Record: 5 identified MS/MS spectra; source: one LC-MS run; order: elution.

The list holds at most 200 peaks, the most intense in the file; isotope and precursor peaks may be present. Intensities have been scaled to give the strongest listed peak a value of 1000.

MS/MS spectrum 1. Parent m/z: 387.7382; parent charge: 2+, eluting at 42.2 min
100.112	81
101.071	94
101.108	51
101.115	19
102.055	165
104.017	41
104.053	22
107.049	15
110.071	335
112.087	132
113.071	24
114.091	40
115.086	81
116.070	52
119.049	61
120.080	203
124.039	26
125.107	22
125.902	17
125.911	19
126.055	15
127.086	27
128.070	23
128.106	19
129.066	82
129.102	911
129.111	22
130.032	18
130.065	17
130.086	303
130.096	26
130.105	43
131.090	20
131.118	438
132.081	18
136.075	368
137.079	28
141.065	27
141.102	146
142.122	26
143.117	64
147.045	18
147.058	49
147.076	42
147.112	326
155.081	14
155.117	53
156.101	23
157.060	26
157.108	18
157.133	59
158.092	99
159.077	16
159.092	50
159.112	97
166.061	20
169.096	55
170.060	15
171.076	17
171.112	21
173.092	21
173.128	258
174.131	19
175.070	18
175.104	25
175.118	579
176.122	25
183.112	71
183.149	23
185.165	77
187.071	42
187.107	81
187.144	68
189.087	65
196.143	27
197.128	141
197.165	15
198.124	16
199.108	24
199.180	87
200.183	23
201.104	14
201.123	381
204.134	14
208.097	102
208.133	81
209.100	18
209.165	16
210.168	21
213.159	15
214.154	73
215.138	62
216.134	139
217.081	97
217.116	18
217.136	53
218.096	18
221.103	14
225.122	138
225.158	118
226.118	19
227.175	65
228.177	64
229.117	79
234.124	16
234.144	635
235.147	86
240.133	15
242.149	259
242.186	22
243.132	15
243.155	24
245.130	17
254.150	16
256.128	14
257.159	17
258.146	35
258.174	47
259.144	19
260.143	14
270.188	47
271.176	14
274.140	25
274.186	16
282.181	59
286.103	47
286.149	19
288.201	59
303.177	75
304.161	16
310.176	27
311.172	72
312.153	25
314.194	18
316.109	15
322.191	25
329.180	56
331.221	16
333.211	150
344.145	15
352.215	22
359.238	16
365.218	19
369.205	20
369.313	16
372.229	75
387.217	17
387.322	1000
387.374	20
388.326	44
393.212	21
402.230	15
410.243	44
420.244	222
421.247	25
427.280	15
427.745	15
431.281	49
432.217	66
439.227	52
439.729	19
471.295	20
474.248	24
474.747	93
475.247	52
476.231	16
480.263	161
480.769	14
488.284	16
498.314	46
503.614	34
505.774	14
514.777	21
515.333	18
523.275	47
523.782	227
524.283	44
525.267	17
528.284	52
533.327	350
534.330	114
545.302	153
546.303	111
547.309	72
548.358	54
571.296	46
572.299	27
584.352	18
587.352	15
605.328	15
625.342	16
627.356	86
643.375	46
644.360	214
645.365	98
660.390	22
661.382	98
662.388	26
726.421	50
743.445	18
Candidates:
#1 LQLSVSK	99%
PTMs: none
Share of listed intensity explained: 31%
Backbone bonds with an ion: 6 of 6
From protein: BPI fold-containing family B member 2 (BPIFB2, Q8N4F0)
Position in protein: 366-372
Interpreted peaks: 101.071 [imm(Q)] | 101.108 [imm(K)] | 129.102 [y(1)-H2O] | 130.086 [y(1)-NH3] | 131.090 [y(1)-NH3 M+1] | 147.112 [y(1)] | 214.154 [a(2)] | 216.134 [y(2)-H2O] | 217.116 [y(2)-NH3] | 217.136 [y(2)-H2O M+1] | 225.122 [b(2)-NH3] | 234.144 [y(2)] | 235.147 [y(2) M+1] | 242.149 [b(2)] | 243.155 [b(2) M+1] | 256.128 [internal SVS-H2O] | 274.140 [internal SVS] | 311.172 [internal QLS-H2O] | 322.191 [y(6)-H2O(2+)] | 329.180 [internal QLS] | 333.211 [y(3)] | 402.230 [y(4)-H2O] | 420.244 [y(4)] | 421.247 [y(4) M+1] | 533.327 [y(5)] | 534.330 [y(5) M+1] | 643.375 [y(6)-H2O] | 644.360 [y(6)-NH3] | 645.365 [y(6)-NH3 M+1] | 661.382 [y(6)] | 662.388 [y(6) M+1]

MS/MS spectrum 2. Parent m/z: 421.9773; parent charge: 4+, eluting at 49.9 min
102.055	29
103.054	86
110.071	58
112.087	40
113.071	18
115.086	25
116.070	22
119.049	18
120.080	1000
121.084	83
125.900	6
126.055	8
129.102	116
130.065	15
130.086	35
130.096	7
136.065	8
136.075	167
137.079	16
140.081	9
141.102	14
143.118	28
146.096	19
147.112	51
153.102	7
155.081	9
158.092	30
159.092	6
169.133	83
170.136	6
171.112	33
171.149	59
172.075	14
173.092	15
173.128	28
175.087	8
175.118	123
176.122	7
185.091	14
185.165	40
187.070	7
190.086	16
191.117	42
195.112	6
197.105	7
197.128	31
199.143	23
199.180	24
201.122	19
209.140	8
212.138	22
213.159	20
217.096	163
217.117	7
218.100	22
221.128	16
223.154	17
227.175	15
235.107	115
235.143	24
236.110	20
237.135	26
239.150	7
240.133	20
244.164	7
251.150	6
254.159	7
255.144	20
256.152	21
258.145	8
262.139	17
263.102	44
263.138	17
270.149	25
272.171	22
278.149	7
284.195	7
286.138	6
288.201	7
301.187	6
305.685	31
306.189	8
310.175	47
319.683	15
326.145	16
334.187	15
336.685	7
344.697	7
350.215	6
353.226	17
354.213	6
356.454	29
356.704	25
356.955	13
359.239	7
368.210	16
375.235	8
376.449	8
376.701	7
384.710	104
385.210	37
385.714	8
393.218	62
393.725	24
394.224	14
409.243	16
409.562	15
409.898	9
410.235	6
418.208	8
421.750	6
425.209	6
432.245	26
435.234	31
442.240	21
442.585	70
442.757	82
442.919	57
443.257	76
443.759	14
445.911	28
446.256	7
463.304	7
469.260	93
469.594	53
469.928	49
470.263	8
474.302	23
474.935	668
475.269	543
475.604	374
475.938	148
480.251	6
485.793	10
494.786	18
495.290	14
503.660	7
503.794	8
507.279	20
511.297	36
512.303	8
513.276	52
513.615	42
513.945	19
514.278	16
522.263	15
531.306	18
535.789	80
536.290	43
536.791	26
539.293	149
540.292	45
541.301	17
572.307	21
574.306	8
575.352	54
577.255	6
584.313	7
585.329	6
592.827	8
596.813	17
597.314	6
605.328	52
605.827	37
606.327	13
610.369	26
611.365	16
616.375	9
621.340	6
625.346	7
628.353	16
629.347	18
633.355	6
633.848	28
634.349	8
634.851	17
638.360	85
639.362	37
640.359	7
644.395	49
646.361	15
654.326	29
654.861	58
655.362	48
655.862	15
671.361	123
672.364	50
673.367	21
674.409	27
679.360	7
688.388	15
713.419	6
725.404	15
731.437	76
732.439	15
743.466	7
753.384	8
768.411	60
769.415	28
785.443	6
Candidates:
#1 FDPVRGEVPPRYPR	99%
PTMs: none
Share of listed intensity explained: 66%
Backbone bonds with an ion: 12 of 13
From protein: Hemopexin (HPX, P02790)
Position in protein: 209-222
Interpreted peaks: 102.055 [imm(E)] | 112.087 [imm(R-NH3)] | 120.080 [imm(F)] | 121.084 [imm(F) M+1] | 136.075 [imm(Y)] | 137.079 [imm(Y) M+1] | 158.092 [y(1)-NH3] | 169.133 [internal PV-CO] | 170.136 [internal PV-CO M+1] | 175.118 [y(1)] | 176.122 [y(1) M+1] | 187.070 [internal GE] | 195.112 [internal PP] | 197.128 [internal PV] | 235.107 [a(2)] | 236.110 [a(2) M+1] | 254.159 [y(2)-H2O] | 255.144 [y(2)-NH3] | 263.102 [b(2)] | 272.171 [y(2)] | 286.138 [internal GEV] | 344.697 [y(5)(2+)] | 353.226 [internal PVR] | 356.454 [y(12)(4+)] | 356.704 [y(12)(4+) M+1] | 356.955 [y(12)(4+) M+2] | 384.710 [y(6)-NH3(2+)] | 385.210 [y(13)(4+)] | 409.562 [y(10)(3+)] | 409.898 [y(10)(3+) M+1] | 410.235 [y(10)(3+) M+2] | 418.208 [y(3)-NH3] | 435.234 [y(3)] | 442.240 [internal VRGE] | 442.585 [y(11)(3+)] | 442.757 [y(7)(2+)] | 442.919 [y(11)(3+) M+1] | 443.257 [y(11)(3+) M+2] | 474.935 [y(12)(3+)] | 475.269 [y(12)(3+) M+1] | 475.604 [y(12)(3+) M+2] | 475.938 [y(12)(3+) M+3] | 507.279 [y(8)(2+)] | 513.276 [y(13)(3+)] | 513.615 [y(13)(3+) M+1] | 513.945 [y(13)(3+) M+2] | 514.278 [internal PPRY] | 535.789 [y(9)(2+)] | 536.290 [y(9)(2+) M+1] | 536.791 [y(9)(2+) M+2] | 539.293 [internal PVRGE] | 540.292 [internal PVRGE M+1] | 541.301 [internal PVRGE M+2] | 574.306 [y(4)-NH3] | 605.328 [y(10)-NH3(2+)] | 605.827 [y(10)-NH3(2+) M+1] | 606.327 [y(10)-NH3(2+) M+2] | 638.360 [internal PVRGEV] | 639.362 [internal PVRGEV M+1] | 640.359 [internal PVRGEV M+2] | 654.861 [y(11)-NH3(2+)] | 655.362 [y(11)-NH3(2+) M+1] | 655.862 [y(11)-NH3(2+) M+2] | 671.361 [y(5)-NH3] | 672.364 [y(5)-NH3 M+1] | 673.367 [y(5)-NH3 M+2] | 688.388 [y(5)] | 768.411 [y(6)-NH3] | 769.415 [y(6)-NH3 M+1] | 785.443 [y(6)]

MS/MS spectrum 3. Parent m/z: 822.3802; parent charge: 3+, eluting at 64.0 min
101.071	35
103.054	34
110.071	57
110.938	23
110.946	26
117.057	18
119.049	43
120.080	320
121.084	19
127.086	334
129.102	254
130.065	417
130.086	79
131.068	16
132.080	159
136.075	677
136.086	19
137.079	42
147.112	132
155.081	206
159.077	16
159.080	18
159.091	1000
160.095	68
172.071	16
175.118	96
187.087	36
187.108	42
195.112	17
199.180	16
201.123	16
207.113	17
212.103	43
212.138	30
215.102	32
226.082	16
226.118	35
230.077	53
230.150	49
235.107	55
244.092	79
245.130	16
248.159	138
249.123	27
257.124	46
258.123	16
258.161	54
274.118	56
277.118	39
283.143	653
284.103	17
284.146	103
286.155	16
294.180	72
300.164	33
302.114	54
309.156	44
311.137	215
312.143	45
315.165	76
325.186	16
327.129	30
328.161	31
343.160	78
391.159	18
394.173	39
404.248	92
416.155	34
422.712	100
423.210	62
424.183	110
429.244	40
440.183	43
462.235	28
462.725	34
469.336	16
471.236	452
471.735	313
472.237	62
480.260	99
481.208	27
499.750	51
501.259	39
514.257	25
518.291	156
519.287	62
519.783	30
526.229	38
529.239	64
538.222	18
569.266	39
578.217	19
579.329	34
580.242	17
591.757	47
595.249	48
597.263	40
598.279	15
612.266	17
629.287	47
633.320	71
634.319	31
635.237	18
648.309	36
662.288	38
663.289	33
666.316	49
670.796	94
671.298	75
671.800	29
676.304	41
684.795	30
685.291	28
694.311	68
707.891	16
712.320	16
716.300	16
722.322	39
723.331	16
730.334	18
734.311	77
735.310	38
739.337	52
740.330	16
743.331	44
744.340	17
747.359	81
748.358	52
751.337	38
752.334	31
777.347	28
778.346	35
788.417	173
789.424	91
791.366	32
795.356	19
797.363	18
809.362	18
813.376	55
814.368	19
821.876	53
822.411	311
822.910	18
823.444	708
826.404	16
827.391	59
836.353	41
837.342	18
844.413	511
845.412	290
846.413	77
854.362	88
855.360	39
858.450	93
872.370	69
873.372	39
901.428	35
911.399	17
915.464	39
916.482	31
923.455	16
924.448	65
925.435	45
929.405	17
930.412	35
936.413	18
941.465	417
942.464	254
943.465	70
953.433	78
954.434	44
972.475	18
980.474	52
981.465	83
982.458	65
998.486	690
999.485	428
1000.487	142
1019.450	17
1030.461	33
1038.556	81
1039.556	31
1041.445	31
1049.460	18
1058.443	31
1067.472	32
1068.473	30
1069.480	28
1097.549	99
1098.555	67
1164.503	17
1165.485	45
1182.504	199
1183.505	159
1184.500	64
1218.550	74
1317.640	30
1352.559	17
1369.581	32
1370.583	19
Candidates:
#1 YFENGKDVNDWVGPPNDNGVTK	99%
PTMs: none
Share of listed intensity explained: 68%
Backbone bonds with an ion: 17 of 21
From protein: Alpha-amylase 1A (AMY1A, P0DUB6)
Position in protein: 362-383
Interpreted peaks: 120.080 [imm(F)] | 121.084 [imm(F) M+1] | 127.086 [internal GP-CO] | 129.102 [y(1)-H2O] | 130.086 [y(1)-NH3] | 136.075 [imm(Y)] | 137.079 [imm(Y) M+1] | 147.112 [y(1)] | 155.081 [internal GP] | 159.091 [imm(W)] | 160.095 [imm(W) M+1] | 172.071 [internal NG] | 187.108 [internal DV-CO] | 195.112 [internal PP] | 201.123 [internal VT] | 212.103 [internal PN] | 215.102 [internal DV] | 226.082 [internal EN-H2O] | 230.077 [internal ND] | 230.150 [y(2)-H2O] | 244.092 [internal EN] | 248.159 [y(2)] | 249.123 [internal FE-CO] | 258.161 [internal WV-CO] | 274.118 [internal DW-CO] | 277.118 [internal FE] | 283.143 [a(2)] | 284.146 [a(2) M+1] | 286.155 [internal WV] | 300.164 [internal NGK] | 302.114 [internal DW] | 309.156 [internal PPN] | 311.137 [b(2)] | 312.143 [b(2) M+1] | 327.129 [internal PND] | 391.159 [internal FEN] | 404.248 [y(4)] | 416.155 [internal NDW] | 422.712 [y(8)(2+)] | 423.210 [y(8)(2+) M+1] | 424.183 [internal PPND] | 440.183 [b(3)] | 462.235 [y(9)-H2O(2+)] | 462.725 [y(9)-NH3(2+)] | 471.236 [y(9)(2+)] | 471.735 [y(9)(2+) M+1] | 472.237 [y(9)(2+) M+2] | 499.750 [y(10)(2+)] | 501.259 [y(5)-NH3] | 518.291 [y(5)] | 538.222 [internal PPNDN] | 591.757 [b(10)(2+)] | 595.249 [internal PPNDNG] | 597.263 [internal PNDNGV] | 633.320 [y(6)] | 634.319 [y(6) M+1] | 684.795 [b(11)(2+)] | 685.291 [b(11)(2+) M+1] | 730.334 [y(7)-NH3] | 739.337 [b(6)] | 747.359 [y(7)] | 748.358 [y(7) M+1] | 826.404 [y(8)-H2O] | 827.391 [y(8)-NH3] | 836.353 [b(7)-H2O] | 837.342 [b(7)-NH3] | 844.413 [y(8)] | 845.412 [y(8) M+1] | 846.413 [y(8) M+2] | 854.362 [b(7)] | 855.360 [b(7) M+1] | 923.455 [y(9)-H2O] | 924.448 [y(9)-NH3] | 925.435 [a(8)] | 936.413 [b(8)-NH3] | 941.465 [y(9)] | 942.464 [y(9) M+1] | 943.465 [y(9) M+2] | 953.433 [b(8)] | 954.434 [b(8) M+1] | 980.474 [y(10)-H2O] | 981.465 [y(10)-NH3] | 998.486 [y(10)] | 999.485 [y(10) M+1] | 1000.487 [y(10) M+2] | 1049.460 [b(9)-H2O] | 1067.472 [b(9)] | 1068.473 [b(9) M+1] | 1069.480 [b(9) M+2] | 1097.549 [y(11)] | 1098.555 [y(11) M+1] | 1164.503 [b(10)-H2O] | 1165.485 [b(10)-NH3] | 1182.504 [b(10)] | 1183.505 [b(10) M+1] | 1184.500 [b(10) M+2]

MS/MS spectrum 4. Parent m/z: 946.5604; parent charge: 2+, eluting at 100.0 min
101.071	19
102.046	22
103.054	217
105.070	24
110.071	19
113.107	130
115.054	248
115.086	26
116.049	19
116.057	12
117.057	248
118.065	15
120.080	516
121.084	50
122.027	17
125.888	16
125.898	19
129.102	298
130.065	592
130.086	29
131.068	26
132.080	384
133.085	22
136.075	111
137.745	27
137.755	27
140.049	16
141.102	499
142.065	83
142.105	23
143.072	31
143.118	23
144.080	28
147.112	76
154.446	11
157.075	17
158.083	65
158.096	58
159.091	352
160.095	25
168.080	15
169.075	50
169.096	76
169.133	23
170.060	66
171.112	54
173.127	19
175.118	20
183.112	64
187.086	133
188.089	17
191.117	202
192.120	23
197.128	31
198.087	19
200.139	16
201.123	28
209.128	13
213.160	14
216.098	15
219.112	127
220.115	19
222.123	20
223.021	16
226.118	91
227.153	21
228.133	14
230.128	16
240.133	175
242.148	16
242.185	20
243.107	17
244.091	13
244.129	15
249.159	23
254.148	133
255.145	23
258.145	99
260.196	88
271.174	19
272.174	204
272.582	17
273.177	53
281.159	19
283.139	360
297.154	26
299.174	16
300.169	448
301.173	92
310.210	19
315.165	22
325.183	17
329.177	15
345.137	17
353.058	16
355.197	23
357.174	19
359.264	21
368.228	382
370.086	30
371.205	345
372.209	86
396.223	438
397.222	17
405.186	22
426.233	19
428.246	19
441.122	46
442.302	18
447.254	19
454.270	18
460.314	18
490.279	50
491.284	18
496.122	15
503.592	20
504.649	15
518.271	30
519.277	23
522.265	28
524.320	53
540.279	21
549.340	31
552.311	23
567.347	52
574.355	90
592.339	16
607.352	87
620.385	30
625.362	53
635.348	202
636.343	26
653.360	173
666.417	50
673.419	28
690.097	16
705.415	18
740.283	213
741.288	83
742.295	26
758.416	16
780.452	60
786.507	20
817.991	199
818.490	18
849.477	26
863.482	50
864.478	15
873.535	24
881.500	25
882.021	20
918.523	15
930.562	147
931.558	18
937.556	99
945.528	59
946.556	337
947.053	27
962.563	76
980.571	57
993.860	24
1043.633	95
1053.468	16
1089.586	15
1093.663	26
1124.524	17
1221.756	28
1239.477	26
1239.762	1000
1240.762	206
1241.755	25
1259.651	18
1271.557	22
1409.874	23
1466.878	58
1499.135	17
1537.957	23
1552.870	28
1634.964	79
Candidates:
#1 EKPAGGIPVLGSLVNTVLK	99%
PTMs: none
Share of listed intensity explained: 37%
Backbone bonds with an ion: 16 of 18
From protein: BPI fold-containing family B member 1 (BPIFB1, Q8TDL5)
Position in protein: 64-82
Interpreted peaks: 129.102 [y(1)-H2O] | 130.086 [y(1)-NH3] | 147.112 [y(1)] | 226.118 [internal PAG] | 228.133 [internal GGI] | 240.133 [b(2)-H2O] | 242.185 [y(2)-H2O] | 258.145 [b(2)] | 260.196 [y(2)] | 283.139 [internal PAGG] | 297.154 [internal VNT-H2O] | 310.210 [internal IPV] | 315.165 [internal VNT] | 355.197 [b(3)] | 359.264 [y(3)] | 396.223 [internal PAGGI] | 397.222 [internal PAGGI M+1] | 426.233 [b(4)] | 428.246 [internal LVNT] | 442.302 [y(4)-H2O] | 460.314 [y(4)] | 522.265 [b(6)-H2O] | 540.279 [b(6)] | 567.347 [internal PVLGSL] | 574.355 [y(5)] | 620.385 [y(12)(2+)] | 625.362 [a(7)] | 635.348 [b(7)-H2O] | 636.343 [b(7)-NH3] | 653.360 [b(7)] | 673.419 [y(6)] | 758.416 [b(16)-H2O(2+)] | 786.507 [y(7)] | 817.991 [y(17)(2+)] | 818.490 [y(17)(2+) M+1] | 849.477 [b(9)] | 873.535 [y(8)] | 930.562 [y(9)] | 931.558 [y(9) M+1] | 937.556 [parent-H2O(2+)] | 946.556 [parent(2+)] | 947.053 [parent(2+) M+1] | 962.563 [b(10)] | 1043.633 [y(10)] | 1089.586 [b(12)-NH3] | 1221.756 [y(12)-H2O] | 1239.762 [y(12)] | 1240.762 [y(12) M+1] | 1241.755 [y(12) M+2] | 1409.874 [y(14)] | 1466.878 [y(15)] | 1634.964 [y(17)]

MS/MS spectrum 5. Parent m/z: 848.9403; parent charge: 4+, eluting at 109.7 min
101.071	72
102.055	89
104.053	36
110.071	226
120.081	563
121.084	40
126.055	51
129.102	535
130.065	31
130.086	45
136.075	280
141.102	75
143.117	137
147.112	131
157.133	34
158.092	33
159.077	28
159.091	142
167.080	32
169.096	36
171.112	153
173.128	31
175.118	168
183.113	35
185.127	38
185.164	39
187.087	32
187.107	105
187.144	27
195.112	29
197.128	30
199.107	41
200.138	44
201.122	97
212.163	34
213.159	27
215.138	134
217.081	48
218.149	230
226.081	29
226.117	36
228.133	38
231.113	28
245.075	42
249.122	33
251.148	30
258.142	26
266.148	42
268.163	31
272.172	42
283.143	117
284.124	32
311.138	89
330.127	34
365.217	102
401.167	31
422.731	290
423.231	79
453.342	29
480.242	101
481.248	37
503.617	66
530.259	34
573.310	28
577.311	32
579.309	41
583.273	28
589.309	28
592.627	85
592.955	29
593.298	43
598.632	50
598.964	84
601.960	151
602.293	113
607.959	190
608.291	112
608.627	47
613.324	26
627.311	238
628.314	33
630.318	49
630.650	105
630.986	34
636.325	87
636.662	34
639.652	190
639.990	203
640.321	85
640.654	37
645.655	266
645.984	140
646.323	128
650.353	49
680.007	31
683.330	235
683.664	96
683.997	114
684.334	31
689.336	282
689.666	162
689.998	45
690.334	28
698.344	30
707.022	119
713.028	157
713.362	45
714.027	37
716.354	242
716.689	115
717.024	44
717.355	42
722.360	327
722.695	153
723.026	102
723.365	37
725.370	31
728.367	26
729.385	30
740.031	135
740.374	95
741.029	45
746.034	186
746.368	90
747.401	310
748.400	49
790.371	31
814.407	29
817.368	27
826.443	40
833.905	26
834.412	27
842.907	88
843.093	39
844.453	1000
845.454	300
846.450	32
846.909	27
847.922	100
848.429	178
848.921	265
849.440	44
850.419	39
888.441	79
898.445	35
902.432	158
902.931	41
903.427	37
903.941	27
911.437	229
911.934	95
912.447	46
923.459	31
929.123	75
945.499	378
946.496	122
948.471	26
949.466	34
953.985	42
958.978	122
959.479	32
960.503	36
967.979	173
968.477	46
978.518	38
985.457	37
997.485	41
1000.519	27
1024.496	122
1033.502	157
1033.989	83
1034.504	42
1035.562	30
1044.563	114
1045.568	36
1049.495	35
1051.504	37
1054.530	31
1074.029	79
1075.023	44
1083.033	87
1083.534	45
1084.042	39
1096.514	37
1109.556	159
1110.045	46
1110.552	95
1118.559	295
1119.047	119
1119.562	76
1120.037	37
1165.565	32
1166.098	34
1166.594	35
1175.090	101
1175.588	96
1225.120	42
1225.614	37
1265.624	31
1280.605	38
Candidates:
#1 ELKDDLKGDLSGHFEHLMVALVTPPAVFDAK	98%
PTMs: none
Share of listed intensity explained: 61%
Backbone bonds with an ion: 17 of 30
From protein: Annexin A3 (ANXA3, P12429)
Position in protein: 67-97
Interpreted peaks: 102.055 [a(1)] | 104.053 [imm(M)] | 110.071 [imm(H)] | 120.081 [imm(F)] | 121.084 [imm(F) M+1] | 129.102 [y(1)-H2O] | 130.086 [y(1)-NH3] | 141.102 [internal PA-CO] | 143.117 [internal VA-CO] | 147.112 [y(1)] | 157.133 [internal AL-CO] | 169.096 [internal PA] | 171.112 [internal VA] | 185.127 [internal AL] | 185.164 [internal LV-CO] | 195.112 [internal PP] | 199.107 [internal TP] | 200.138 [y(2)-H2O] | 201.122 [y(2)-NH3] | 213.159 [internal LV] | 215.138 [a(2)] | 218.149 [y(2)] | 231.113 [internal MV] | 251.148 [internal HL] | 258.142 [internal LSG] | 266.148 [internal PPA] | 268.163 [internal PAV] | 365.217 [internal PPAV] | 422.731 [y(8)(2+)] | 423.231 [y(8)(2+) M+1] | 480.242 [y(4)] | 481.248 [y(4) M+1] | 530.259 [internal PAVFD] | 579.309 [y(5)] | 583.273 [b(5)-H2O] | 607.959 [b(16)(3+)] | 608.291 [b(16)(3+) M+1] | 608.627 [b(16)(3+) M+2] | 613.324 [y(17)(3+)] | 627.311 [b(12)-H2O(2+)] | 636.325 [b(12)(2+)] | 645.655 [b(17)(3+)] | 645.984 [b(17)(3+) M+1] | 646.323 [b(17)(3+) M+2] | 650.353 [y(6)] | 689.336 [b(18)(3+)] | 689.666 [b(18)(3+) M+1] | 689.998 [b(18)(3+) M+2] | 690.334 [b(18)(3+) M+3] | 722.360 [b(19)(3+)] | 722.695 [b(19)(3+) M+1] | 723.026 [b(19)(3+) M+2] | 723.365 [b(19)(3+) M+3] | 729.385 [y(7)-H2O] | 746.034 [b(20)(3+)] | 746.368 [b(20)(3+) M+1] | 747.401 [y(7)] | 748.400 [y(7) M+1] | 826.443 [y(8)-H2O] | 833.905 [b(15)-H2O(2+)] | 834.412 [b(15)-H2O(2+) M+1] | 842.907 [b(15)(2+)] | 844.453 [y(8)] | 845.454 [y(8) M+1] | 902.432 [b(16)-H2O(2+)] | 902.931 [b(16)-H2O(2+) M+1] | 903.427 [b(16)-H2O(2+) M+2] | 911.437 [b(16)(2+)] | 911.934 [b(16)(2+) M+1] | 945.499 [y(9)] | 946.496 [y(9) M+1] | 958.978 [b(17)-H2O(2+)] | 959.479 [b(17)-H2O(2+) M+1] | 967.979 [b(17)(2+)] | 968.477 [b(17)(2+) M+1] | 997.485 [b(9)-NH3] | 1024.496 [b(18)-H2O(2+)] | 1033.502 [b(18)(2+)] | 1044.563 [y(10)] | 1045.568 [y(10) M+1] | 1074.029 [b(19)-H2O(2+)] | 1083.033 [b(19)(2+)] | 1083.534 [b(19)(2+) M+1] | 1084.042 [b(19)(2+) M+2] | 1109.556 [b(20)-H2O(2+)] | 1118.559 [b(20)(2+)] | 1166.098 [b(21)-H2O(2+)] | 1166.594 [b(21)-H2O(2+) M+1] | 1175.090 [b(21)(2+)] | 1175.588 [b(21)(2+) M+1]

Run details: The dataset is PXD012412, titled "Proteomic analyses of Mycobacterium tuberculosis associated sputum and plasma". The study's record names Mycobacterium tuberculosis and Homo sapiens. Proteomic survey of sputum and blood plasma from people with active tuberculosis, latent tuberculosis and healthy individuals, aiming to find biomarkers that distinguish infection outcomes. Recorded for this sample: extract: FASP tryptic digest. Digestion: trypsin. The peptide ions were fragmented by HCD; the mass spectrometer was Q Exactive.